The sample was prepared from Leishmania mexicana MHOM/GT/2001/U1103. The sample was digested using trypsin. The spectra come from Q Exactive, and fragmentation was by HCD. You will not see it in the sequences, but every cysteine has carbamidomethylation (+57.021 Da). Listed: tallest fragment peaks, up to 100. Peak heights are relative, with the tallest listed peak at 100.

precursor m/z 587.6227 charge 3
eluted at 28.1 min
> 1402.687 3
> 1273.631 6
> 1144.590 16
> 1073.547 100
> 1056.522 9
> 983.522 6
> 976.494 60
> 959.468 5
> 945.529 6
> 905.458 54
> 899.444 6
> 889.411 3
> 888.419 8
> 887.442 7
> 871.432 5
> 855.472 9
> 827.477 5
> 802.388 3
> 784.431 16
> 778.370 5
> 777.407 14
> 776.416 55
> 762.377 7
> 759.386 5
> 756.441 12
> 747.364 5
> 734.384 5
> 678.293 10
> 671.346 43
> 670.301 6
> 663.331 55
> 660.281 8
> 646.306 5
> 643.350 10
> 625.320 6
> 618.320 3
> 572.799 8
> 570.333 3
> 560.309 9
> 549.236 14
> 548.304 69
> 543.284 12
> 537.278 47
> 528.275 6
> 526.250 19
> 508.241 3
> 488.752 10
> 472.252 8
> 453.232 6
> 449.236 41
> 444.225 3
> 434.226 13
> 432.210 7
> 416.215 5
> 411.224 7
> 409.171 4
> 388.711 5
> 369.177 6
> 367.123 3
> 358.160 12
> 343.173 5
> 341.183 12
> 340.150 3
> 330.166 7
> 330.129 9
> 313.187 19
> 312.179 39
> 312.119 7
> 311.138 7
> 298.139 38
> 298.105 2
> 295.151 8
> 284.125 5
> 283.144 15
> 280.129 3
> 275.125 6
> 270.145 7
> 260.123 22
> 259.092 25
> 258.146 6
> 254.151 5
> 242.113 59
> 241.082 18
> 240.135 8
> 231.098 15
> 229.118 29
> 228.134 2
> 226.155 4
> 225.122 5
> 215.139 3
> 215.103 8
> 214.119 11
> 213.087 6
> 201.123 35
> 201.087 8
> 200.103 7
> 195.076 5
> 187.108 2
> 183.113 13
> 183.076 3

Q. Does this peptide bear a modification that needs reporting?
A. No, none to report.

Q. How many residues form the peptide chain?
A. 16 amino acid residues.

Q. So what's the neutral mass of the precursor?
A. It comes to 1759.846 Da, via (m/z − 1.00728) × 3.

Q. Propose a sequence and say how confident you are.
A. SATVEEAPAELDVHHR
Assignment confidence: firm
Could also be: none close

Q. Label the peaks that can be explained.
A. [(183.076, "internal-EA-H2O"), (183.113, "internal-TV-H2O"), (187.108, "internal-DV-CO"), (201.087, "internal-EA"), (201.123, "internal-TV"), (215.103, "internal-DV"), (225.122, "y3++"), (229.118, "internal-VE"), (231.098, "internal-EE-CO"), (240.135, "internal-APA"), (241.082, "internal-EE-H2O"), (242.113, "b3-H2O"), (259.092, "internal-EE"), (260.123, "b3"), (275.125, "internal-HH"), (280.129, "internal-EAP-H2O"), (295.151, "y2-NH3"), (298.139, "internal-EAP"), (312.119, "internal-EEA-H2O"), (312.179, "y2"), (330.129, "internal-EEA"), (330.166, "internal-TVE"), (340.150, "internal-VEE-H2O"), (341.183, "b4-H2O"), (358.160, "internal-VEE"), (369.177, "internal-EAPA"), (388.711, "y6++"), (411.224, "internal-PAEL"), (432.210, "y3-NH3"), (444.225, "y7-H2O++"), (449.236, "y3"), (453.232, "y7++"), (488.752, "y8++"), (526.250, "internal-PAELD"), (528.275, "y9-H2O++"), (537.278, "y9++"), (548.304, "y4"), (572.799, "y10++"), (625.320, "internal-PAELDV"), (646.306, "y5-NH3"), (663.331, "y5"), (670.301, "b7-H2O"), (759.386, "y6-NH3"), (776.416, "y6"), (887.442, "y7-H2O"), (905.458, "y7"), (959.468, "y8-NH3"), (976.494, "y8"), (1056.522, "y9-NH3"), (1073.547, "y9"), (1144.590, "y10"), (1273.631, "y11")]